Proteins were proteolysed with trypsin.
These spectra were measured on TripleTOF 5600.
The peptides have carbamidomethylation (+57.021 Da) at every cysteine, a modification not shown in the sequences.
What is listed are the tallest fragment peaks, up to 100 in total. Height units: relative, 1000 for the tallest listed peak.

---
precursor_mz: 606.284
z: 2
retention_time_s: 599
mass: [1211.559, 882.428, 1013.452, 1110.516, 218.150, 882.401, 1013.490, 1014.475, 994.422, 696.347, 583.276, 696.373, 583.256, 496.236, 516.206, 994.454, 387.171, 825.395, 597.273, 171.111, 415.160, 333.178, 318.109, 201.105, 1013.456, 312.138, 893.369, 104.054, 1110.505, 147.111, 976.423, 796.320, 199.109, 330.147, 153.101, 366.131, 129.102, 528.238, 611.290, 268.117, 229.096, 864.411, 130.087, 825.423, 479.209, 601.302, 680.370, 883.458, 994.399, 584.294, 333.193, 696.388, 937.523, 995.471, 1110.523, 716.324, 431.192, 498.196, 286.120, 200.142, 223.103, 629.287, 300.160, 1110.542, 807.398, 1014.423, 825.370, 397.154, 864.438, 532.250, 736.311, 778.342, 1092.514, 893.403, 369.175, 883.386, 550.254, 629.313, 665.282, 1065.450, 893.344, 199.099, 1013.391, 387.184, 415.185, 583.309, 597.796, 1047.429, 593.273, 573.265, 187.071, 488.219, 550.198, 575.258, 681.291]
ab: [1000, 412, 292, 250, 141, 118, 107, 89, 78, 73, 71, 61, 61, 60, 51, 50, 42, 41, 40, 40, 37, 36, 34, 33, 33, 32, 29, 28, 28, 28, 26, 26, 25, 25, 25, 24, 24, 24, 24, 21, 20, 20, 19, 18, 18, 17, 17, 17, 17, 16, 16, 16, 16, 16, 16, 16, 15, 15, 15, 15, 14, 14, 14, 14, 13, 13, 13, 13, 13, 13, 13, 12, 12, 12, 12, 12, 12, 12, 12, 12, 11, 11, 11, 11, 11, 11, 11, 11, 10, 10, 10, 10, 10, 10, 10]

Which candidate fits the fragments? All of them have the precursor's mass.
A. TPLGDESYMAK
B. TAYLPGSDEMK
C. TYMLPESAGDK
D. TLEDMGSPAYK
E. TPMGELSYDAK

E: TPMGELSYDAK.

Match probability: 99%
What each peak is: 104.054 = immonium M, 129.102 = y1-H2O, 130.087 = y1-NH3, 147.111 = y1, 171.111 = a2, 199.109 = b2, 218.150 = y2, 286.120 = int PMG, 312.138 = b3-H2O, 318.109 = int MGE, 330.147 = b3, 333.178 = y3, 366.131 = int SYD, 387.171 = b4, 387.184 = int GELS, 415.160 = int PMGE, 431.192 = int MGEL, 479.209 = y4-NH3, 496.236 = y4, 498.196 = b5-H2O, 516.206 = b5, 583.276 = y5, 597.273 = precursor-H2O 2+, 601.302 = a6, 611.290 = b6-H2O, 629.287 = b6, 696.347 = y6, 716.324 = b7, 807.398 = y7-H2O, 825.395 = y7, 864.411 = y8-H2O, 882.428 = y8, 976.423 = b9-H2O, 994.422 = b9, 1013.456 = y9, 1047.429 = b10-H2O, 1065.450 = b10, 1092.514 = y10-H2O, 1110.516 = y10, 1211.559 = precursor